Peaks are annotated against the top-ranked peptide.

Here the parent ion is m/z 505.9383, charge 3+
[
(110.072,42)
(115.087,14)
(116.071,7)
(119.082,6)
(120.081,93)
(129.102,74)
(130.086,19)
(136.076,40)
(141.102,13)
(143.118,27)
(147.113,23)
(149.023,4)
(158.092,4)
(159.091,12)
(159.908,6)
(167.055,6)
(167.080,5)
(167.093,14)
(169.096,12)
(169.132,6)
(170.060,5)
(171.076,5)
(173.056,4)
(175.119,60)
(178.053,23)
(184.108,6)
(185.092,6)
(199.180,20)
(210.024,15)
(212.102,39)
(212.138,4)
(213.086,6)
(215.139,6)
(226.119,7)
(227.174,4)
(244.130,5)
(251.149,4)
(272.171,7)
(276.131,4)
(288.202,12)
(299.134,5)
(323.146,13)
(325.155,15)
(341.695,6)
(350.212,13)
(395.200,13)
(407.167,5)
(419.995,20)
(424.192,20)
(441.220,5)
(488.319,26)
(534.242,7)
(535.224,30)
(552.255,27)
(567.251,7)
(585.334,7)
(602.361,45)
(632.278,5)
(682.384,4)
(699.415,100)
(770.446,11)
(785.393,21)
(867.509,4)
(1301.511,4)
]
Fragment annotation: 110.072 immonium H, 141.102 int(PA-28), 158.092 y1-17, 169.096 int(PA), 175.119 y1, 199.180 int(LI-28), 212.102 b2-18, 213.086 b2-17, 226.119 int(QP), 227.174 int(LI), 288.202 y2, 299.134 int(PNS), 323.146 int(H(cam)Q), 325.155 b5^2, 341.695 y6-17^2, 350.212 y6^2, 407.167 b3-17, 424.192 b3, 488.319 y4, 534.242 b4-18, 535.224 b4-17, 552.255 b4, 585.334 y5-17, 602.361 y5, 632.278 b5-17, 682.384 y6-17, 699.415 y6, 770.446 y7, 867.509 y8
Ranked matches:
- QTH(cam)QPPAPNSLIR	0.70
Observed mass: 1514.793 Da

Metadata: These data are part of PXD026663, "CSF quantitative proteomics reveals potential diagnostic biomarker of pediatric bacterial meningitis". Species: Homo sapiens. The sample: material: cerebrospinal fluid. Protease: trypsin. MS/MS acquired on Q Exactive. Charge deconvolution was applied to those fragments whose charge was readable.